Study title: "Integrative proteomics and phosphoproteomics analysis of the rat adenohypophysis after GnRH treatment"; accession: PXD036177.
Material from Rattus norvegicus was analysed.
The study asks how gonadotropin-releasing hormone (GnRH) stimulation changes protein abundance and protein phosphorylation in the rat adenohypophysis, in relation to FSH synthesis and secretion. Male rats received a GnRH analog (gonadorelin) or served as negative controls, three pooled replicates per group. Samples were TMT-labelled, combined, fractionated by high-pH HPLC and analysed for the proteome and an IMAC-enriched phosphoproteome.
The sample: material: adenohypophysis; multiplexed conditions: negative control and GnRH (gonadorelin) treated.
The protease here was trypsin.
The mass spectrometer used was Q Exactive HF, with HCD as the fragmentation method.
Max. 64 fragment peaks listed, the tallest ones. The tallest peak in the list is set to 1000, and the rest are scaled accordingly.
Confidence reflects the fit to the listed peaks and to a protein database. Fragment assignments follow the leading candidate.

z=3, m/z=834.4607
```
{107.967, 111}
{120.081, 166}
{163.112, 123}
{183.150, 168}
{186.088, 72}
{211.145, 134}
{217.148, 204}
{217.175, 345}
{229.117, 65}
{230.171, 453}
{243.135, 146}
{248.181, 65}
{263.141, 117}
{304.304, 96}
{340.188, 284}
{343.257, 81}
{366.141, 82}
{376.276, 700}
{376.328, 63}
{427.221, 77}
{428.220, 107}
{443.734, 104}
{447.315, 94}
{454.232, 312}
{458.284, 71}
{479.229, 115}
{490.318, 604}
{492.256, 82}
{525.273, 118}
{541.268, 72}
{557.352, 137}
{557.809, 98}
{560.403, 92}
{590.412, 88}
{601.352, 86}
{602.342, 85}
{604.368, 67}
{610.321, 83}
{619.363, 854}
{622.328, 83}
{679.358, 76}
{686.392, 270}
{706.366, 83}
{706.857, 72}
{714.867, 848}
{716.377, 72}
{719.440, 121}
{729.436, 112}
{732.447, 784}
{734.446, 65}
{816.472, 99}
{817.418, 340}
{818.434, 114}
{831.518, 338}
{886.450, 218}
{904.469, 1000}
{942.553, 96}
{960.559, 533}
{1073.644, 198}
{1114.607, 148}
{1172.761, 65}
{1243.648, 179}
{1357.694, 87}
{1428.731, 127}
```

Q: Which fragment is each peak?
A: 183.150 is int PL-CO | 186.088 is int NA | 211.145 is int PL | 229.117 is int VE | 230.171 is intact tag | 243.135 is int LE | 340.188 is int PLE | 376.276 is y1 | 427.221 is int SPLE | 454.232 is int PLEN | 458.284 is b2 | 490.318 is y2 | 557.352 is b3 | 601.352 is y3-H2O | 602.342 is y3-NH3 | 619.363 is y3 | 686.392 is b4 | 732.447 is y4 | 831.518 is y5 | 886.450 is b6-H2O | 904.469 is b6 | 942.553 is y6-H2O | 960.559 is y6 | 1073.644 is y7 | 1114.607 is b8 | 1243.648 is b9 | 1357.694 is b10 | 1428.731 is b11

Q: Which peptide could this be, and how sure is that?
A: {"[TMT6plex]-EVVEMSPLENAIEVLENK[TMT6plex]": "99%"}

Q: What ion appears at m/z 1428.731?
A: At m/z 1428.731: b11, corresponding to the first 11 residues (EVVEMSPLENA), charge 1+.

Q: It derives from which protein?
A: Dedicator of cytokinesis protein 4 (Dock4, A0A8I5ZNR8), residues 1471 to 1488.

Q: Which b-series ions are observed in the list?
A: b2, b3, b4, b6, b8, b9, b10 and b11.

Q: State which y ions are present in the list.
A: y1, y2, y3, y4, y5, y6 and y7.